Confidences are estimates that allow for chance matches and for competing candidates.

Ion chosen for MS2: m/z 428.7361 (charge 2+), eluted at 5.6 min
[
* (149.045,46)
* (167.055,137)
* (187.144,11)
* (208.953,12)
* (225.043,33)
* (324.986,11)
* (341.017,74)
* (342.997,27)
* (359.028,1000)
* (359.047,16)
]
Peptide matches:
* TLTHTQR, probability 60%
Neutral mass: 855.458 Da
Annotation: a2 = 187.144

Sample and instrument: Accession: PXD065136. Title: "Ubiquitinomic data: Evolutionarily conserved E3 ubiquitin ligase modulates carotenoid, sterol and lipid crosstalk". Species sampled: Phaffia rhodozyma. The sample: strain: CBS 6938; material: cells; time: 12 h culture; extract: K-ε-GG ubiquitin remnant peptide enrichment. The peptides result from digestion with trypsin. Acquisition details: instrument Q Exactive HF-X, fragmentation HCD.